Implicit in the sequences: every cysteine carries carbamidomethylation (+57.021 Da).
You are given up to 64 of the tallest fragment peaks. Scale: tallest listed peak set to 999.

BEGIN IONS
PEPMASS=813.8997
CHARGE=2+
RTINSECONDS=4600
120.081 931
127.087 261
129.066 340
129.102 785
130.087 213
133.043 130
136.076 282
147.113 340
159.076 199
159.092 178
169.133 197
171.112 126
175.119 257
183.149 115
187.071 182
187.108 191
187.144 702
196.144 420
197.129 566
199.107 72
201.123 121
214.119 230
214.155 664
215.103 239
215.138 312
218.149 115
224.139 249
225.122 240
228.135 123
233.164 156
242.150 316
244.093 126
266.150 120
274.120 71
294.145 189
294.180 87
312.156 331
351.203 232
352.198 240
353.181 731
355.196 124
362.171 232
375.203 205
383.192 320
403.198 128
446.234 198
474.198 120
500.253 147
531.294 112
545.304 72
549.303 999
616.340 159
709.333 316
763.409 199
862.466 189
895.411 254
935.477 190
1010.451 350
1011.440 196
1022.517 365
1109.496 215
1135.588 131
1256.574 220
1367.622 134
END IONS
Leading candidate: TGEGFLCVFAVNNAK
How sure: 99%
PTMs: only the fixed ones | Elemental formula: C72H111N19O22S | Calculated monoisotopic mass: 1625.7872 Da | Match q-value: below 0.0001 | Protein match: small monomeric GTPase (DPMN_009850, A0A9D4N0Y5) | Protein positions: 74-88 | Organism: Dreissena polymorpha | Observed mass: 1625.785 Da
Peaks accounted for: 120.081 imm. F; 129.102 y1-H2O; 130.087 y1-NH3; 133.043 imm. C(cam); 147.113 y1; 159.076 b2; 201.123 y2-NH3; 218.149 y2; 244.093 int. GEG; 446.234 y4; 474.198 b5-H2O; 545.304 y5; 616.340 y6; 763.409 y7; 1022.517 y9; 1135.588 y10
Likely also present: QIQFVDWCPTGFK/2 at m/z 813.39, with 242.150 b2; 294.180 y2; 351.203 y3; 549.303 y5; 709.333 y6; 895.411 y7; 1256.574 y10

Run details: The material is from Dreissena polymorpha. The proteins were cleaved with trypsin. Instrument for these spectra: Q Exactive HF.